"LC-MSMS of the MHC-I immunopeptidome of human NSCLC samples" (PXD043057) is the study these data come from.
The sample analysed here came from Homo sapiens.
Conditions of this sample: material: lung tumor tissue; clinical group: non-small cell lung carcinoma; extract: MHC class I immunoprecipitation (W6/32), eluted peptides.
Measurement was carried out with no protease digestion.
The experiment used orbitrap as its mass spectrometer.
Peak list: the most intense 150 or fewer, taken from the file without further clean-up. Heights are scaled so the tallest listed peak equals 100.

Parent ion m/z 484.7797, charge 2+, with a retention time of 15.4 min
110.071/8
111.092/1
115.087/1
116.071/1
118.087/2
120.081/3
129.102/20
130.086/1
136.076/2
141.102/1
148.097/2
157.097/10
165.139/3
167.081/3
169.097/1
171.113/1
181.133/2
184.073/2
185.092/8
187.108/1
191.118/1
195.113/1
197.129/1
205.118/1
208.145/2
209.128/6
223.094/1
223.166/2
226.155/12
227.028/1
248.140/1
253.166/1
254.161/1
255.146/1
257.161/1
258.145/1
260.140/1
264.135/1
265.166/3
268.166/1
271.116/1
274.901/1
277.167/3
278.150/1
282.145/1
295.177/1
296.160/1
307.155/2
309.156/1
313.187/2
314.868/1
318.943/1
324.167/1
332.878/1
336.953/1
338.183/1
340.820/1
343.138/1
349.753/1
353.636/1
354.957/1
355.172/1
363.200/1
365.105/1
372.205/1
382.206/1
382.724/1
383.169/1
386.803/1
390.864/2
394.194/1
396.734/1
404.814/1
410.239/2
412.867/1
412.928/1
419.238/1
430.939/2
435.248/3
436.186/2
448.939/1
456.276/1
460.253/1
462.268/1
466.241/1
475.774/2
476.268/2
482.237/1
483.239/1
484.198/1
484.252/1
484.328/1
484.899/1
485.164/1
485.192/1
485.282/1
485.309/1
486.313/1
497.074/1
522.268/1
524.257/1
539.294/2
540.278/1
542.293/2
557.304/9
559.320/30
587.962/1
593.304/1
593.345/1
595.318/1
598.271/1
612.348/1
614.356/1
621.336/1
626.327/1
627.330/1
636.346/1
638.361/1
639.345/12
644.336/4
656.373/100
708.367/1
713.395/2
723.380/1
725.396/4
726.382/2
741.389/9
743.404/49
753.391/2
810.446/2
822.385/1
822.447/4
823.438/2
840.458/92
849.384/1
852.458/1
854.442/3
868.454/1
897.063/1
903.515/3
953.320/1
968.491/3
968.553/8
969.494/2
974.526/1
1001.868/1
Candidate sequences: {"KPSPPTRSV": "confident"}
Modifications: none
Precursor mass error: -0.2 ppm
Matched intensity: 69%
Backbone bonds with an ion: 7 of 8
From protein: NHS-like protein 2 (NHSL2, Q5HYW2)
Residues: 567-575
Organism: Homo sapiens
Fragment assignments:
y_6 656.373
y_8 840.458
y_7 743.404
y_5 559.320
b_2 226.155
y_6-NH3 639.345
internal PS-CO 157.097
internal PS 185.092
prec 968.553
b_2-NH3 209.128
y_8-H2O 822.447
y_7-H2O 725.396
internal PS-H2O 167.081
prec-NH3++ 476.268
y_8-NH3 823.438
b_2-H2O 208.145
y_7-NH3 726.382
internal PPTRS 539.294
b_4 410.239
prec-H2O++ 475.774
y_1 118.087
b_3 313.187
y_5-NH3 542.293
b_3-NH3 296.160
internal PSPPTR 636.346
b_3-H2O 295.177
y_2 205.118
y_2-H2O 187.108
y_7++ 372.205
y_6-H2O 638.361
y_4 462.268
internal PP 195.113
internal PSP-H2O 264.135
y_7-H2O++ 363.200
b_7++ 382.724
internal PSP 282.145